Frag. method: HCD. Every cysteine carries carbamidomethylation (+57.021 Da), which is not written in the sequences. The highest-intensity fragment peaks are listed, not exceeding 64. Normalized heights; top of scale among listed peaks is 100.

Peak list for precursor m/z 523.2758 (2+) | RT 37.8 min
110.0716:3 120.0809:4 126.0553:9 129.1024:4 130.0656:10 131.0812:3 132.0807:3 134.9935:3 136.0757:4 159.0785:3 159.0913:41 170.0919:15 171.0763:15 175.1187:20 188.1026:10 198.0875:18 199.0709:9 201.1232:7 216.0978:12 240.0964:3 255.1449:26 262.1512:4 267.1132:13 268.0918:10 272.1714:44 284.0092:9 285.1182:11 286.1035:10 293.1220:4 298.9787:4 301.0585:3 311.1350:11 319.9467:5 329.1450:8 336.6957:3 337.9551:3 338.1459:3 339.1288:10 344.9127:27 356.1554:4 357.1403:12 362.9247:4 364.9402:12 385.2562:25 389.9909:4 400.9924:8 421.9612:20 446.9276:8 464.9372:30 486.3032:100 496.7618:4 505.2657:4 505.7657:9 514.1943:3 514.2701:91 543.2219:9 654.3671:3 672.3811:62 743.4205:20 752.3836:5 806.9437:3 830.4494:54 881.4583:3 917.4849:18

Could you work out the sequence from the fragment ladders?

Since the precursor at m/z 523.2758 has charge 2+, its neutral mass is 1044.537 Da.

The y ions, taken from the C-terminus, build up from water plus a proton (19.018):
y1 175.1187: +156.1009 = R
y2 272.1714: +97.0527 = P
y3 385.2562: +113.0848 = L/I
y4 486.3032: +101.0470 = T
y5 672.3811: +186.0779 = W
y6 743.4205: +71.0394 = A
y7 830.4494: +87.0289 = S
y8 917.4849: +87.0355 = S
Final y -> MH+: 128.06 = Q

The peptide QSSAWTLPR is the match, with a theoretical mass of 1044.535 Da. Note that the steps do not separate L from I.

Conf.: 0.99
Marked peaks: y4+ 486.3032 | p-H2O++ 514.2701 | y5+ 672.3811 | y7+ 830.4494 | y2+ 272.1714 | W immonium 159.0913 | y2-NH3+ 255.1449 | y3+ 385.2562 | y1+ 175.1187 | y6+ 743.4205 | y8+ 917.4849 | b2-H2O+ 198.0875 | b2+ 216.0978 | b4-NH3+ 357.1403 | b3-H2O+ 285.1182 | a2+ 188.1026 | b3-NH3+ 286.1035 | b5-NH3+ 543.2219 | b2-NH3+ 199.0709 | b4-H2O+ 356.1554 | y5-H2O+ 654.3671 | y5++ 336.6957